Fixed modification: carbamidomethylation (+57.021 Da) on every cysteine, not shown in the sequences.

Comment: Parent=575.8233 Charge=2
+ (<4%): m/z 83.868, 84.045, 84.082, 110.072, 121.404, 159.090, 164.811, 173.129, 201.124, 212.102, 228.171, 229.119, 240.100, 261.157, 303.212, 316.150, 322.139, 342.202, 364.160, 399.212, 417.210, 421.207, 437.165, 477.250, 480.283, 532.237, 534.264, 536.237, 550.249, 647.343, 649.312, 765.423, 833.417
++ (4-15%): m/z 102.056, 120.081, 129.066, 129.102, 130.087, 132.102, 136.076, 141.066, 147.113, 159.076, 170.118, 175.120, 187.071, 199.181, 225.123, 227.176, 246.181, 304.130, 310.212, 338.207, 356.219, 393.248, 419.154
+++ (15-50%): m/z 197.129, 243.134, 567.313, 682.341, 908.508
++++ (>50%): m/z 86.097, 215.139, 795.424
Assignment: EIILDSSFVK [firm, 99%]
Mods: none
Formula: C53H87N11O17
Monoisotopic mass: 1149.6281 Da
Error: +3.4 ppm
Share of listed intensity explained: 80%
Backbone bonds with an ion: 8 of 9
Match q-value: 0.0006
Protein match: Leukotriene A(4) hydrolase (BJF96_g2708, A0A2J8CB68)
Residues: 51-60
Observed mass: 1149.632 Da
Stretches of unproven order: E1-I2
Fragment matches: 84.045 -> immonium E-H2O | 84.082 -> immonium K-NH3 | 86.097 -> immonium L/I | 102.056 -> a1 | 120.081 -> immonium F | 129.102 -> y1-H2O | 130.087 -> y1-NH3 | 147.113 -> y1 | 199.181 -> int II-CO | 201.124 -> int LD-CO | 215.139 -> a2 | 225.123 -> b2-H2O | 227.176 -> int II | 228.171 -> y2-H2O | 229.119 -> int LD | 243.134 -> b2 | 246.181 -> y2 | 304.130 -> int SSF-H2O | 316.150 -> int LDS | 322.139 -> int SSF | 338.207 -> b3-H2O | 342.202 -> int ILD | 356.219 -> b3 | 393.248 -> y3 | 421.207 -> int SSFV | 437.165 -> int DSSF | 480.283 -> y4 | 567.313 -> y5 | 682.341 -> y6 | 795.424 -> y7 | 908.508 -> y8

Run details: Organism of origin: Verticillium dahliae JR2. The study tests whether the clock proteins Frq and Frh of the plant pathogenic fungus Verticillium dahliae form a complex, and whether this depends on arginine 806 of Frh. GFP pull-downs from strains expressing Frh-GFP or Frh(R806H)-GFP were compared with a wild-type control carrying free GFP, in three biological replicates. Experimental condition: strain: JR2; material: mycelium; medium: simulated xylem medium; time: 2 days; extract: GFP pull-down eluate. For digestion, trypsin was used. Instrument of acquisition: Q Exactive HF. Note that fragments of known charge are reported as if singly charged.